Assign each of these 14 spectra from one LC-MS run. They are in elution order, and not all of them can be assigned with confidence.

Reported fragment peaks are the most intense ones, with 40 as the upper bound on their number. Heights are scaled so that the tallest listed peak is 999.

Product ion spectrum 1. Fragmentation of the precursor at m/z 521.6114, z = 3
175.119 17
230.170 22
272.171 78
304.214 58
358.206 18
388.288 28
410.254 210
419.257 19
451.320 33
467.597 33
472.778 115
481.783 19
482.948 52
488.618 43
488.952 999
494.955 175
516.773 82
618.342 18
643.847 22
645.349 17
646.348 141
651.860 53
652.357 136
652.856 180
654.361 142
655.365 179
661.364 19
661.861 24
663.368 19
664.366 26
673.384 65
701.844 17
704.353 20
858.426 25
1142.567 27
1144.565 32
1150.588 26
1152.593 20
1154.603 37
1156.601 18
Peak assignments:
| m/z | ion |
|---|---|
| 451.320 | y1+ |
| 304.214 | y2++ |
| 410.254 | y4++ |
| 1144.565 | y7+ |
| 419.257 | b1+ |
| 646.348 | b4-H3PO4+ |
| 858.426 | b6-H3PO4+ |
| 488.952 | parent-H3PO4+++ |
First choice: [+304.2071]-NTGS[+79.9663]PDRK[+304.2071]
ID confidence: 0.85
Other candidates: [+304.2071]-NT[+79.9663]GSPDRK[+304.2071], probability 0.10
The peaks do not settle the modification site.
Elemental formula: C50[13C]14H110N15[15N]4O23P | Mass error: +0.8 ppm

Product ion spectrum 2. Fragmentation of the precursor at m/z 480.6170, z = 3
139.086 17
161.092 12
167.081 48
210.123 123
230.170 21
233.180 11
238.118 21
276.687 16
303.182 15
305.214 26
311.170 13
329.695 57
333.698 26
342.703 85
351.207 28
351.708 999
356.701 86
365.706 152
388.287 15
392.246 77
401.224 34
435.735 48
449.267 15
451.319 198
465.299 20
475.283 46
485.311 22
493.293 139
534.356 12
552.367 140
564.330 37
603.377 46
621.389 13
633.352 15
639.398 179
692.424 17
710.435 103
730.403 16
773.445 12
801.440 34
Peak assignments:
| m/z | ion |
|---|---|
| 451.319 | y1+ |
| 552.367 | y2+ |
| 276.687 | y2++ |
| 639.398 | y3+ |
| 710.435 | y4+ |
| 392.246 | b1+ |
| 493.293 | b2+ |
| 564.330 | b3+ |
| 633.352 | b4+ |
| 730.403 | b5+ |
| 801.440 | b6+ |
| 534.356 | y2-H2O+ |
| 621.389 | y3-H2O+ |
| 692.424 | y4-H2O+ |
| 475.283 | b2-H2O+ |
| 465.299 | a2+ |
| 773.445 | a6+ |
| 238.118 | int AS[-18.0106]P |
| 305.214 | intact tag |
First choice: [+304.2071]-STAS[-18.0106]PASTK[+304.2071]
ID confidence: 0.85
Other candidates: anything else, probability 0.15
Elemental formula: C50[13C]14H108N12[15N]4O20 | Mass error: +1.0 ppm

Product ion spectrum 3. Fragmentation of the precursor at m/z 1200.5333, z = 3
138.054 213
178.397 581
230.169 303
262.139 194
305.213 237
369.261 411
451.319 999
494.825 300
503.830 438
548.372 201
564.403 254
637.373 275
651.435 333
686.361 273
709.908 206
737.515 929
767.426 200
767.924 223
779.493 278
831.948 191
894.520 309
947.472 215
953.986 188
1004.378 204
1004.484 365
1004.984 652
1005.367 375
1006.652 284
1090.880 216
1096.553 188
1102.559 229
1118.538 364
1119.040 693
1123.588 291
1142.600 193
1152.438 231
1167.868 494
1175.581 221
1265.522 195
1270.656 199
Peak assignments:
| m/z | ion |
|---|---|
| 451.319 | y1+ |
| 564.403 | y2+ |
| 651.435 | y3+ |
| 779.493 | y4+ |
| 894.520 | y5+ |
| 1123.588 | y7+ |
| 1270.656 | y8+ |
| 737.515 | b1+ |
| 369.261 | b1++ |
| 1006.652 | b4-H3PO4+ |
| 503.830 | b4-H3PO4++ |
| 1167.868 | parent-H3PO4+++ |
| 305.213 | intact tag |
First choice: [+304.2071]-K[+304.2071]LSS[+79.9663]S[+79.9663]S[+79.9663]EPYEEDEFNDDQSIK[+304.2071]
ID confidence: 0.40
Other candidates: [+304.2071]-K[+304.2071]LSS[+79.9663]SS[+79.9663]EPY[+79.9663]EEDEFNDDQSIK[+304.2071], probability 0.15; [+304.2071]-K[+304.2071]LS[+79.9663]SS[+79.9663]S[+79.9663]EPYEEDEFNDDQSIK[+304.2071], probability 0.15; [+304.2071]-K[+304.2071]LS[+79.9663]SSS[+79.9663]EPY[+79.9663]EEDEFNDDQSIK[+304.2071], probability 0.05; anything else, probability 0.25
The peaks do not settle the modification site.

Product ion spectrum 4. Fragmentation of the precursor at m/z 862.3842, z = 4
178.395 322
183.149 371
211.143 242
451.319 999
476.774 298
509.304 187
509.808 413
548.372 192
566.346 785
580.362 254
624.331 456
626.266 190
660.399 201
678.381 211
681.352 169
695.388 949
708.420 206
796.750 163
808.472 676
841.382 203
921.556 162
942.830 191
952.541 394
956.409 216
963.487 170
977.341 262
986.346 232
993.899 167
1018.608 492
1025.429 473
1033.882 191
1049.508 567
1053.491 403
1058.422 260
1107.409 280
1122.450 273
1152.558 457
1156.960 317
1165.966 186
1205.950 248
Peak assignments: none
First choice: unidentified

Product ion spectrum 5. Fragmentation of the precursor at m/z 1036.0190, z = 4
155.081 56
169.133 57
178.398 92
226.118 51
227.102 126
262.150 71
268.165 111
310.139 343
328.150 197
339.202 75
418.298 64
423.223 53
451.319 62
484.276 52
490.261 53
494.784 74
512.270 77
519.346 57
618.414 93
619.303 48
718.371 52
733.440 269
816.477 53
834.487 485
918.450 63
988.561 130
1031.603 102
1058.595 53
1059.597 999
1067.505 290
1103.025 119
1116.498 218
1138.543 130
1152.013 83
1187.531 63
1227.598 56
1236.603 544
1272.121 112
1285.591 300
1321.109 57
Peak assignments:
| m/z | ion |
|---|---|
| 262.150 | y2+ |
| 490.261 | y4+ |
| 619.303 | y5+ |
| 718.371 | y6+ |
| 918.450 | y8+ |
| 1116.498 | y16++ |
| 1152.013 | y17++ |
| 1187.531 | y18++ |
| 1285.591 | y20++ |
| 1321.109 | y21++ |
| 418.298 | b1+ |
| 519.346 | b2+ |
| 618.414 | b3+ |
| 733.440 | b4+ |
| 834.487 | b5+ |
| 988.561 | b7+ |
| 1059.597 | b8+ |
| 1067.505 | y16-H3PO4++ |
| 1103.025 | y17-H3PO4++ |
| 1138.543 | y18-H3PO4++ |
| 1236.603 | y20-H3PO4++ |
| 1272.121 | y21-H3PO4++ |
| 816.477 | b5-H2O+ |
| 1031.603 | a8+ |
| 155.081 | int PG |
| 226.118 | int PGA |
| 227.102 | int PE |
| 268.165 | int APV |
| 310.139 | int PET-H2O |
| 328.150 | int PET |
| 339.202 | int APVA |
| 512.270 | int PETLA |
First choice: [+304.2071]-LTVDTPGAPETLAPVAAPEEDK[+304.2071]DS[+79.9663]EAEVEVESR at M+1
ID confidence: 0.99
Elemental formula: C162[13C]14H286N39[15N]4O68P

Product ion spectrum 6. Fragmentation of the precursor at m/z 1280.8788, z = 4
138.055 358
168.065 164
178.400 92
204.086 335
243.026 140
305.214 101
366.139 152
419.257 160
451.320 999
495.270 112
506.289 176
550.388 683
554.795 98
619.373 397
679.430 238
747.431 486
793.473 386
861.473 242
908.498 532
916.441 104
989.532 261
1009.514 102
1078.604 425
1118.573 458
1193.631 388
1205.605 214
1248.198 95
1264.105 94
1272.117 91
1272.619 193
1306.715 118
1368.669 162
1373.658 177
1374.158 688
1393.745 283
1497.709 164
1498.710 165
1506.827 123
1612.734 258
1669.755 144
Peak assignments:
| m/z | ion |
|---|---|
| 451.320 | y1+ |
| 550.388 | y2+ |
| 679.430 | y3+ |
| 793.473 | y4+ |
| 908.498 | y5+ |
| 1078.604 | y7+ |
| 1193.631 | y8+ |
| 1306.715 | y9+ |
| 1393.745 | y10+ |
| 1506.827 | y11+ |
| 419.257 | b1+ |
| 506.289 | b2+ |
| 619.373 | b3+ |
| 747.431 | b4+ |
| 861.473 | b5+ |
| 989.532 | b6+ |
| 1118.573 | b7+ |
| 1205.605 | b8+ |
| 1368.669 | b9+ |
| 1497.709 | b10+ |
| 1612.734 | b11+ |
| 1669.755 | b12+ |
| 305.214 | intact tag |
| 1498.710 | b10+ isotope |
First choice: [+304.2071]-NSIQNQESYEDGPC[+57.0215]TITSNK[+304.2071]NS[+79.9663]DNNLLSLDGLDNEVK[+304.2071] at M+2
ID confidence: 0.35
Other candidates: [+304.2071]-NSIQNQESYEDGPC[+57.0215]TITS[+79.9663]NK[+304.2071]NSDNNLLSLDGLDNEVK[+304.2071] at M+2, probability 0.35; [+304.2071]-NSIQNQESYEDGPC[+57.0215]T[+79.9663]ITSNK[+304.2071]NSDNNLLSLDGLDNEVK[+304.2071] at M+2, probability 0.15; [+304.2071]-NSIQNQESYEDGPC[+57.0215]TIT[+79.9663]SNK[+304.2071]NSDNNLLSLDGLDNEVK[+304.2071] at M+2, probability 0.15
The peaks do not settle the modification site.

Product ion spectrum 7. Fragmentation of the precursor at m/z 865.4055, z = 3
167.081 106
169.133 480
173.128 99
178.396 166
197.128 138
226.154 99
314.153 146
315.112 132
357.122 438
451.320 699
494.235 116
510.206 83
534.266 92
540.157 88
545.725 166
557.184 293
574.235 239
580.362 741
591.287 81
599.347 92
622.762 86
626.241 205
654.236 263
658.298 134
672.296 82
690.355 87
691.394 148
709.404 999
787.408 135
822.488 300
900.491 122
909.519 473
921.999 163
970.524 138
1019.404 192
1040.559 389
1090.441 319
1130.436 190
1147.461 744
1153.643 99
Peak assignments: none
First choice: none found

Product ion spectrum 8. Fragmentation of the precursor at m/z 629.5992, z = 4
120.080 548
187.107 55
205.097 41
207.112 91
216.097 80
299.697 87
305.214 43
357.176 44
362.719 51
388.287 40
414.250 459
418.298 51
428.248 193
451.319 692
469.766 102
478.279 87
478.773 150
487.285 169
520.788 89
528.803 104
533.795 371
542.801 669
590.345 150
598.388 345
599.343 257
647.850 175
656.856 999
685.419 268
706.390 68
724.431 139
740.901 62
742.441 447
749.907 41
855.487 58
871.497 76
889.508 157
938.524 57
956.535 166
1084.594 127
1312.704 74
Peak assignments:
| m/z | ion |
|---|---|
| 451.319 | y1+ |
| 598.388 | y2+ |
| 299.697 | y2++ |
| 685.419 | y3+ |
| 742.441 | y4+ |
| 889.508 | y5+ |
| 418.298 | b1+ |
| 590.345 | b3+ |
| 855.487 | b6+ |
| 956.535 | b7+ |
| 1084.594 | b8+ |
| 1312.704 | b10+ |
| 724.431 | y4-H2O+ |
| 362.719 | y4-H2O++ |
| 871.497 | y5-H2O+ |
| 938.524 | b7-H2O+ |
| 187.107 | int VS |
| 205.097 | int FG |
| 216.097 | int SQ |
| 357.176 | int QID |
| 120.080 | immonium F |
| 305.214 | intact tag |
First choice: [+304.2071]-LGDVS[-18.0106]PTQIDVSQFGSFK[+304.2071]
ID confidence: 0.80
Other candidates: anything else, probability 0.20

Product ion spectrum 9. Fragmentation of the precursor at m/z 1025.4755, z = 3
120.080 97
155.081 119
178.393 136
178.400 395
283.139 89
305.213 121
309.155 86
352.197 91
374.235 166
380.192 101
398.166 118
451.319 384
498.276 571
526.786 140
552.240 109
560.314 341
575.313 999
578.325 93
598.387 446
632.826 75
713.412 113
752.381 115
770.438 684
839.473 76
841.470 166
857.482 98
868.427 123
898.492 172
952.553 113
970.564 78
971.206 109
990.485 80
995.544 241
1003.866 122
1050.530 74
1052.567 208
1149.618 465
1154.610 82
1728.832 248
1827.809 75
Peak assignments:
| m/z | ion |
|---|---|
| 451.319 | y1+ |
| 598.387 | y2+ |
| 713.412 | y3+ |
| 770.438 | y4+ |
| 841.470 | y5+ |
| 898.492 | y6+ |
| 995.544 | y7+ |
| 498.276 | y7++ |
| 1052.567 | y8+ |
| 526.786 | y8++ |
| 1149.618 | y9+ |
| 575.313 | y9++ |
| 632.826 | y10++ |
| 868.427 | b4+ |
| 560.314 | b2-H3PO4+ |
| 857.482 | b5-H3PO4+ |
| 970.564 | b6-H3PO4+ |
| 1050.530 | b6-H2O+ |
| 155.081 | int PG |
| 283.139 | int GPGA |
| 309.155 | int PGPG |
| 380.192 | int PGPGA |
| 398.166 | int PGAGD |
| 120.080 | immonium F |
| 305.213 | intact tag |
First choice: [+304.2071]-S[+79.9663]WPLSIS[+79.9663]DSDSGLDPGPGAGDFK[+304.2071] at M+1
ID confidence: 0.40
Other candidates: [+304.2071]-S[+79.9663]WPLSISDS[+79.9663]DSGLDPGPGAGDFK[+304.2071] at M+1, probability 0.25; [+304.2071]-S[+79.9663]WPLSISDSDS[+79.9663]GLDPGPGAGDFK[+304.2071] at M+1, probability 0.25
The peaks do not settle the modification site.

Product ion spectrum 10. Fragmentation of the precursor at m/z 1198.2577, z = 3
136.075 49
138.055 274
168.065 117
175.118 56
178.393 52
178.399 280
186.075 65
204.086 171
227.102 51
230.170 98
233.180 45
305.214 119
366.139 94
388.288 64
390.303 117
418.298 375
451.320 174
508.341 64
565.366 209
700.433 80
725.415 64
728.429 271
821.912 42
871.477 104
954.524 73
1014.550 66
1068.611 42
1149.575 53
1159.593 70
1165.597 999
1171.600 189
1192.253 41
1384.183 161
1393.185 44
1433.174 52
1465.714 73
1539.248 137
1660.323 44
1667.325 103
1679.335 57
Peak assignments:
| m/z | ion |
|---|---|
| 451.320 | y1+ |
| 508.341 | y2+ |
| 1014.550 | y8+ |
| 418.298 | b1+ |
| 565.366 | b2+ |
| 728.429 | b3+ |
| 954.524 | b5+ |
| 390.303 | a1+ |
| 700.433 | a3+ |
| 136.075 | immonium Y |
| 305.214 | intact tag |
First choice: [+304.2071]-IFYPEIEEVQALDDTERGS[+79.9663]GGFGSTGK[+304.2071] at M+2
ID confidence: 0.60
Other candidates: [+304.2071]-IFYPEIEEVQALDDT[+79.9663]ERGSGGFGSTGK[+304.2071] at M+2, probability 0.20; [+304.2071]-IFYPEIEEVQALDDTERGSGGFGS[+79.9663]TGK[+304.2071] at M+2, probability 0.05; anything else, probability 0.15
The peaks do not settle the modification site.

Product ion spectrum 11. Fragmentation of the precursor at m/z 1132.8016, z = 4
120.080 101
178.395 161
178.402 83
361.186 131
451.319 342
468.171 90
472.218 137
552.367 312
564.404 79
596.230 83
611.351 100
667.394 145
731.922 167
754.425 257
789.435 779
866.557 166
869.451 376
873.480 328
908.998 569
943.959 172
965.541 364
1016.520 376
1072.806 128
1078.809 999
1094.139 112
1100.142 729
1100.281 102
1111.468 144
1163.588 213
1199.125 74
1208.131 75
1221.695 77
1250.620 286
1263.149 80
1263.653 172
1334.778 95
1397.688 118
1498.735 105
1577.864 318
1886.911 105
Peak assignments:
| m/z | ion |
|---|---|
| 451.319 | y1+ |
| 552.367 | y2+ |
| 667.394 | y3+ |
| 754.425 | y4+ |
| 869.451 | y5+ |
| 1016.520 | y6+ |
| 1163.588 | y7+ |
| 1250.620 | y8+ |
| 1397.688 | y9+ |
| 1498.735 | y10+ |
| 1886.911 | y14+ |
| 943.959 | y14++ |
| 866.557 | b2+ |
| 1221.695 | b5+ |
| 611.351 | b5++ |
| 1334.778 | b6+ |
| 731.922 | b7++ |
| 1577.864 | b8+ |
| 789.435 | b8++ |
| 873.480 | b10++ |
| 908.998 | b11++ |
| 965.541 | b12++ |
| 1208.131 | b17-H3PO4++ |
| 120.080 | immonium F |
First choice: [+304.2071]-EK[+304.2071]PEEIQDPAALTS[+79.9663]DAEQPSGFTFSFFDSDTK[+304.2071] at M+1
ID confidence: 0.60
Other candidates: [+304.2071]-EK[+304.2071]PEEIQDPAALTS[+79.9663]DAEQ[+0.9840]PSGFTFSFFDSDTK[+304.2071], probability 0.20; [+304.2071]-EK[+304.2071]PEEIQDPAALT[+79.9663]SDAEQPSGFTFSFFDSDTK[+304.2071] at M+1, probability 0.15

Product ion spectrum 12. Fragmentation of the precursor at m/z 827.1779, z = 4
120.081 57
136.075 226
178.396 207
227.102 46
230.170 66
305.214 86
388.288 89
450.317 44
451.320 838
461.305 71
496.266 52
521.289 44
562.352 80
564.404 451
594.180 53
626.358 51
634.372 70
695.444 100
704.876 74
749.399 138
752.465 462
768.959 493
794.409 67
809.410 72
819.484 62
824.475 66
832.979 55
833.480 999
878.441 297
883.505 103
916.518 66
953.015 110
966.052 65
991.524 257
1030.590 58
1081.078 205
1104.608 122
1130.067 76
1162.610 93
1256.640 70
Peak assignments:
| m/z | ion |
|---|---|
| 451.320 | y1+ |
| 564.404 | y2+ |
| 695.444 | y3+ |
| 752.465 | y4+ |
| 883.505 | y5+ |
| 521.289 | b2+ |
| 634.372 | b3+ |
| 749.399 | b4+ |
| 878.441 | b5+ |
| 991.524 | b6+ |
| 1104.608 | b7+ |
| 768.959 | b8++ |
| 833.480 | b9++ |
| 1130.067 | b14++ |
| 824.475 | b9-H2O++ |
| 916.518 | b11-H3PO4++ |
| 966.052 | b12-H3PO4++ |
| 1081.078 | b14-H3PO4++ |
| 1162.610 | b15-H3PO4++ |
| 1256.640 | b17-H3PO4++ |
| 227.102 | int EP |
| 562.352 | int K[+304.2071]E |
| 594.180 | int PS[+79.9663]VDD |
| 136.075 | immonium Y |
| 305.214 | intact tag |
First choice: [+304.2071]-SEIDELIK[+304.2071]EPS[+79.9663]VDDYMGMIK[+304.2071] at M+1
ID confidence: 0.99
Elemental formula: C124[13C]21H238N25[15N]6O48PS2

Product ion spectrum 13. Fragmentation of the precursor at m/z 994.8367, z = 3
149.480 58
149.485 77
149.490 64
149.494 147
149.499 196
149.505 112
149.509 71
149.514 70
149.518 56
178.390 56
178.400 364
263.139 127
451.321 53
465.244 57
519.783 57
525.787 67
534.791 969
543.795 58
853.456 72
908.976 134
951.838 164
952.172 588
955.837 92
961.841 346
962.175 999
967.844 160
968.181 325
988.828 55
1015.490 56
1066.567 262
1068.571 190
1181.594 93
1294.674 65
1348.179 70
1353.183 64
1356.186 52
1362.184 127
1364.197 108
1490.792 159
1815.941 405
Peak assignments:
| m/z | ion |
|---|---|
| 853.456 | y7+ |
| 1066.567 | y9+ |
| 1181.594 | y10+ |
| 1294.674 | y11+ |
| 1490.792 | y13+ |
| 1815.941 | y16+ |
| 1015.490 | b16++ |
| 1068.571 | b8-H3PO4+ |
| 534.791 | b8-H3PO4++ |
| 961.841 | parent-H3PO4+++ |
| 988.828 | parent-NH3+++ |
| 962.175 | parent-H3PO4+++ isotope |
First choice: [+304.2071]-EGARPPSS[+79.9663]PPMPVIDNVFSLAPYR at M+1
ID confidence: 0.85
Other candidates: [+304.2071]-EGARPPS[+79.9663]SPPMPVIDNVFSLAPYR at M+1, probability 0.05
The peaks do not settle the modification site.
Elemental formula: C125[13C]7H207N32[15N]2O40PS

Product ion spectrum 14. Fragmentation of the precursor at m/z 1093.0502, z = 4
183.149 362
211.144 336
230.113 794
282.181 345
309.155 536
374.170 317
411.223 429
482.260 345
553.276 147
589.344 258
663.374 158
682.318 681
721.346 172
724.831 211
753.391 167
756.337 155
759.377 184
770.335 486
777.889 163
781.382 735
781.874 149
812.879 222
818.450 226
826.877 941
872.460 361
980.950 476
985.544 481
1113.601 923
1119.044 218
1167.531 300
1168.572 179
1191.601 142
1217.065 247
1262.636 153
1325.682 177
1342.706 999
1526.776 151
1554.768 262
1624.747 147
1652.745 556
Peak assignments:
| m/z | ion |
|---|---|
| 230.113 | y2+ |
| 818.450 | y7+ |
| 1342.706 | y12+ |
| 663.374 | b3+ |
| 770.335 | b10++ |
| 1652.745 | b11+ |
| 826.877 | b11++ |
| 980.950 | b14++ |
| 1167.531 | b17++ |
| 1217.065 | b18++ |
| 1325.682 | y12-NH3+ |
| 721.346 | b10-H3PO4++ |
| 1554.768 | b11-H3PO4+ |
| 777.889 | b11-H3PO4++ |
| 1624.747 | a11+ |
| 183.149 | int IP-CO |
| 211.144 | int IP |
| 282.181 | int PLA |
| 309.155 | int PPN |
| 374.170 | int PFE |
| 411.223 | int PLAE |
| 482.260 | int PLAEA |
| 553.276 | int PPNPF |
| 589.344 | int PHLLQ |
| 682.318 | int PPNPFE |
First choice: [+304.2071]-RSDSMT[+79.9663]FLGC[+57.0215]IPPNPFEVPLAEAIPLADQPHLLQPN
ID confidence: 0.45
Other candidates: [+304.2071]-RSDS[+79.9663]MTFLGC[+57.0215]IPPNPFEVPLAEAIPLADQPHLLQPN, probability 0.40; anything else, probability 0.15
The peaks do not settle the modification site.

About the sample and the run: This sample is of Homo sapiens origin. Experimental condition: extract: phosphopeptide enrichment (Fe-NTA). Proteolytic enzyme: trypsin. For these measurements the instrument was Orbitrap Fusion Lumos and fragmentation was done by HCD.